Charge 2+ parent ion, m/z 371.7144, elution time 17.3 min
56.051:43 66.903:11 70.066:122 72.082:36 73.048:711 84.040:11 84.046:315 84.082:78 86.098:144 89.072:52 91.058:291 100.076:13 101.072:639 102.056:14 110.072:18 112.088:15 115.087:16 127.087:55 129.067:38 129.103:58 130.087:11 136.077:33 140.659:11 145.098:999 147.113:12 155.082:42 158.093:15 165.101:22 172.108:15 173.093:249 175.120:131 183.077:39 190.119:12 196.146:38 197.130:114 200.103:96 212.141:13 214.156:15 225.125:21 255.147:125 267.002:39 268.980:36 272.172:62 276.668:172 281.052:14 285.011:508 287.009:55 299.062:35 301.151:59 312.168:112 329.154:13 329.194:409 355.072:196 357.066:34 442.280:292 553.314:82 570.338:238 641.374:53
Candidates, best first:
* TAQLGPR [confident]
Calculated mass: 741.4133 Da
Mass error: +1.2 ppm
Cleavages seen: 6 of 6
Observed mass: 741.414 Da
Fragment annotation:
70.07 imm(P)
84.05 imm(Q-NH3)
86.10 imm(L/I)
101.07 imm(Q)
112.09 imm(R-NH3)
145.10 a2
155.08 b2-H2O
158.09 y1-NH3
172.11 int(AQ-CO)
173.09 b2
175.12 y1
200.10 int(AQ)
255.15 y2-NH3
272.17 y2
301.15 b3
312.17 y3-NH3
329.19 y3
442.28 y4
553.31 y5-NH3
570.34 y5
641.37 y6

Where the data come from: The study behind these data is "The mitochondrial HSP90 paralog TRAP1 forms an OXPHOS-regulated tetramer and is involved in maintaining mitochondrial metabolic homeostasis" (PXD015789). Biological source: Homo sapiens. Sample conditions: strain: HEK293T; material: mitochondrial lysate pull-down; treatment: bait: TRAP1 wild type. Proteolysis: trypsin. Instrument: Q Exactive (fragmentation by HCD).